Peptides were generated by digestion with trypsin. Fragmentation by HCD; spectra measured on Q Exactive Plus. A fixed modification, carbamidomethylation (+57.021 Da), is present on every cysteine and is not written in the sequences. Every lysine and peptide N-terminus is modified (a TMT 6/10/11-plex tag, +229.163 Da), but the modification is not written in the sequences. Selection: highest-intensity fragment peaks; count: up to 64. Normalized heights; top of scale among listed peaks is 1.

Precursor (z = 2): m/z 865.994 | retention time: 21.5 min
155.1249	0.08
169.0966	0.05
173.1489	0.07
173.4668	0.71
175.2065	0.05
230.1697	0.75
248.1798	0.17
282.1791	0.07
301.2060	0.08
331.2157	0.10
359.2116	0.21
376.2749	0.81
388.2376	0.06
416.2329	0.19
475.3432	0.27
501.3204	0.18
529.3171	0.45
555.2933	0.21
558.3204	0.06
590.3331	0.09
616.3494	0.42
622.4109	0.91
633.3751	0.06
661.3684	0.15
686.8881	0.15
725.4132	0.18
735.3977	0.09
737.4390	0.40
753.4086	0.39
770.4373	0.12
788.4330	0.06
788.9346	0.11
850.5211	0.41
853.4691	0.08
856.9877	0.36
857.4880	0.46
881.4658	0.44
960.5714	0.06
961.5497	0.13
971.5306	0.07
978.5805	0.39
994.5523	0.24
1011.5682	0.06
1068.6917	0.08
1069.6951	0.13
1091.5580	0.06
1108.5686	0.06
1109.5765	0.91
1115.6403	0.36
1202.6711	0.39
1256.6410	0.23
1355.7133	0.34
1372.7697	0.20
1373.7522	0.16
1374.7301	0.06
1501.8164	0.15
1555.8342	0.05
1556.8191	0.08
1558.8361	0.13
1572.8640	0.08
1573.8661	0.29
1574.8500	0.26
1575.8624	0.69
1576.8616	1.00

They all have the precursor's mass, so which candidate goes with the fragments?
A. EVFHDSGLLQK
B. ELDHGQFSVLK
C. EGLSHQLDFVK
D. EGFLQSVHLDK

Answer: C
Match counts for b and y ions: 5 for A, 5 for B, 22 for C and 6 for D.

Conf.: 0.99
Explained peaks:
230.1697	whole tag
331.2157	a1+
359.2116	b1+
376.2749	y1+
388.2376	a2+
416.2329	b2+
475.3432	y2+
501.3204	a3+
529.3171	b3+
555.2933	b8++
558.3204	y7++
616.3494	b4+
622.4109	y3+
686.8881	y10++
725.4132	a5+
735.3977	b5-H2O+
737.4390	y4+
753.4086	b5+
850.5211	y5+
853.4691	a6+
856.9877	p-H2O++
857.4880	p-NH3++
881.4658	b6+
960.5714	y6-H2O+
961.5497	y6-NH3+
978.5805	y6+
994.5523	b7+
1091.5580	b8-H2O+
1109.5765	b8+
1115.6403	y7+
1202.6711	y8+
1256.6410	b9+
1355.7133	b10+
1372.7697	y10+
Apparently also in the isolation window: ASTTAPVNIAVVK, charge 2, m/z 865.03; its peaks: b4+ 590.3331, b5+ 661.3684, b8+ 971.5306, y8+ 1068.6917